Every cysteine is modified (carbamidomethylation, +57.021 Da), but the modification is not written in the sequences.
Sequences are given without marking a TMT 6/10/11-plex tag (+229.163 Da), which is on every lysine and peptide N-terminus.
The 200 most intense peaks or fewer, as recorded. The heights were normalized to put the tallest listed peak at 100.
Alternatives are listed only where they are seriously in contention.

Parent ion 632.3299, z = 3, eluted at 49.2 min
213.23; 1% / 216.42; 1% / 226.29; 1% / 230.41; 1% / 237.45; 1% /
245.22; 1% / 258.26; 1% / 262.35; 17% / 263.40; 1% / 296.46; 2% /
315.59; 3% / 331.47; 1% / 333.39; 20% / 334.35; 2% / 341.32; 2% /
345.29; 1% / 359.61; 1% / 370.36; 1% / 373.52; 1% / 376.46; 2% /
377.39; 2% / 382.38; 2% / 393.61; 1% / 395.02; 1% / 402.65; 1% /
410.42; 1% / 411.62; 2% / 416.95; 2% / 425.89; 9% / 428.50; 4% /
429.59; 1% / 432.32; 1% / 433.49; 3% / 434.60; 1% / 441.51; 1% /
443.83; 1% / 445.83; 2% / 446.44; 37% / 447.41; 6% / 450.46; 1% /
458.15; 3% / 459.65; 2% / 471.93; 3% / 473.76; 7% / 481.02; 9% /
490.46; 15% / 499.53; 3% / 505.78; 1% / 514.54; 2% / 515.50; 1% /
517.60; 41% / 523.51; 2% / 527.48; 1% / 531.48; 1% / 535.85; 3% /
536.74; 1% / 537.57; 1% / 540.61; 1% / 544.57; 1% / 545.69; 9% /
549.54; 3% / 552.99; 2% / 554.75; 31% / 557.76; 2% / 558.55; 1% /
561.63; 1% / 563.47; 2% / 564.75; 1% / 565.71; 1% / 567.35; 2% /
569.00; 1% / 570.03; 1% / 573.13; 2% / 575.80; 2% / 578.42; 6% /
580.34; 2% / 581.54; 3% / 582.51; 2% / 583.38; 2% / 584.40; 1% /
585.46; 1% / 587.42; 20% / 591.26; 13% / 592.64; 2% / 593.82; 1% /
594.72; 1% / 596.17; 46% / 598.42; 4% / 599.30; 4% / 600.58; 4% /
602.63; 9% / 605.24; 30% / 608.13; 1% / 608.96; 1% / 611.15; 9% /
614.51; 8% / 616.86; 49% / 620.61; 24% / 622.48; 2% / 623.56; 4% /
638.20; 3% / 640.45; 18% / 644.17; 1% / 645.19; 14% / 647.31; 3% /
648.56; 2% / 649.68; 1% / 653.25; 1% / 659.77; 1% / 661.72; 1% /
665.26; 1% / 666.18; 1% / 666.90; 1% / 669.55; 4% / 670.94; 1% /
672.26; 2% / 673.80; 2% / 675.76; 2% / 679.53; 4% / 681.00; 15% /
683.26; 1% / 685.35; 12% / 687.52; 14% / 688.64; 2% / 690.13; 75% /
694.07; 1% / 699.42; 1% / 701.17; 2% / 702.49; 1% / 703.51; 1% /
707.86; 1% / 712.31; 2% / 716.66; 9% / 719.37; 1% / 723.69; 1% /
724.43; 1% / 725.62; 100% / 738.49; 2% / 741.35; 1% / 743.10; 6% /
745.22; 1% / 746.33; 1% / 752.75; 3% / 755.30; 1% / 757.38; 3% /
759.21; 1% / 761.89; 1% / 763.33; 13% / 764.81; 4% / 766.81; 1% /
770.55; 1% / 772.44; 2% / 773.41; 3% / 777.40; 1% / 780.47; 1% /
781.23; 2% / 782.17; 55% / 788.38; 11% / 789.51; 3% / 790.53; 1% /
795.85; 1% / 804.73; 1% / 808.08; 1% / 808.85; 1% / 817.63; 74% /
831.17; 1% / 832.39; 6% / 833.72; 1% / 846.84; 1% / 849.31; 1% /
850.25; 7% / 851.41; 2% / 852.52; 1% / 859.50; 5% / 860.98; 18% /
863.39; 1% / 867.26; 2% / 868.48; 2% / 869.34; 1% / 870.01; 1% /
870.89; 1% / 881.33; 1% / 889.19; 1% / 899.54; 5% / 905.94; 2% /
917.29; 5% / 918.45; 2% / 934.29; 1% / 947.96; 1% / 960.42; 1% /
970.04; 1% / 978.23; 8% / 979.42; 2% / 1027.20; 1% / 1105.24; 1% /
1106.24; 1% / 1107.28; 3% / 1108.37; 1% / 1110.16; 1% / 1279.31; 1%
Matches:
1. M[+15.9949]ITGDSQETAVAIASR: secure
PTMs: oxidation on M1 | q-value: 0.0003 | Taxon: Homo sapiens | Residues whose order the peaks leave open: M1-I2, Q7-E8
Matched peaks:
mz,ion
262.35,y2
333.39,y3
425.89,b6(2+)
428.50,y4-18
429.59,y4-18 iso1
446.44,y4
447.41,y4 iso1
490.46,b2
499.53,y5-18
517.60,y5
545.69,b8-18(2+)
554.75,b8(2+)
591.26,b3
596.17,b9-18(2+)
598.42,y6-18
605.24,b9(2+)
616.86,y6
620.61,a4
640.45,b10(2+)
648.56,b4
649.68,b4 iso1
669.55,y7-18
681.00,b11-18(2+)
687.52,y7
688.64,y7 iso1
690.13,b11(2+)
716.66,b12-18(2+)
725.62,b12(2+)
763.33,b5
782.17,b13(2+)
788.38,y8
789.51,y8 iso1
817.63,b14(2+)
860.98,b15(2+)

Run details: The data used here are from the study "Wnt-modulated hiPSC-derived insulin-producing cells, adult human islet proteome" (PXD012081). Sample from Homo sapiens. Recorded for this sample: run type: fraction series; material: hiPSC-derived pancreatic endocrine cells and adult pancreatic islets (mixed in TMT pool); extract: basic pH reversed-phase peptide fraction. Proteolytic enzyme: trypsin. These are CID spectra acquired on Orbitrap Fusion. Expect fragment mass errors of up to 0.5 m/z.